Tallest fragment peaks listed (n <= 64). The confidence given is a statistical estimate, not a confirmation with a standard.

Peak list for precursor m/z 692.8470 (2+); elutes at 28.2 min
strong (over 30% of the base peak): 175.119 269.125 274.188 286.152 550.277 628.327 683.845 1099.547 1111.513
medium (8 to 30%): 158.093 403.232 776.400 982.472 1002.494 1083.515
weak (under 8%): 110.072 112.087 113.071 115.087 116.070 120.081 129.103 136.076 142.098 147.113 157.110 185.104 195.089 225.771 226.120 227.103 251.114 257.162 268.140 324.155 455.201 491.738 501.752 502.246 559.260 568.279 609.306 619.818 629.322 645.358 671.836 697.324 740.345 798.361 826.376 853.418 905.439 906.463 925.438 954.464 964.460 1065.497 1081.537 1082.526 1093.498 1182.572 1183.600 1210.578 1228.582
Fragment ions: y1 (175.12), y2 (274.19), y3 (403.23), y5 (645.36), y6 (776.40), y7 (905.44), y8 (1002.49), y8++ (501.75), y9 (1099.55), y9++ (550.28), y10++ (628.33), b2 (286.15), b5 (609.31), b6 (740.35), b7 (853.42), b8 (982.47), b8++ (491.74), b9 (1111.51), b10 (1210.58), y1-H2O (157.11), y1-NH3 (158.09), y2-NH3 (257.16), y9-H2O (1081.54), y9-NH3 (1082.53), y10-NH3++ (619.82), b2-H2O (268.14), b2-NH3 (269.13), b8-H2O (964.46), b9-H2O (1093.50), a9 (1083.52), prec-H2O++ (683.85), PE internal (227.10), PPE internal (324.16), PPEM internal (455.20), PPEML internal (568.28), PPEMLE internal (697.32), immonium R-NH3 (112.09)
Sequence: ERPPEMLEEVR
Posterior probability: 0.99
Modified residues: none; Elemental formula: C58H97N17O20S; Matched intensity: 87%; Cleavages seen: 10 of 10; Residues the ladder does not order: none

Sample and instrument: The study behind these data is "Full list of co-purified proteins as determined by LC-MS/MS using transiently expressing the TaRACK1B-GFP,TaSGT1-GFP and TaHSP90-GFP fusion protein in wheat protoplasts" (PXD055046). In terms of species, the sample is from Triticum aestivum. The sample: material: protoplasts; genotype: transient expression of TaSGT1-GFP; treatment: bait TaSGT1-GFP; time: 16 h after transfection; extract: immunoprecipitation eluate. Enzymatic digestion was performed using trypsin. Acquired with HCD fragmentation.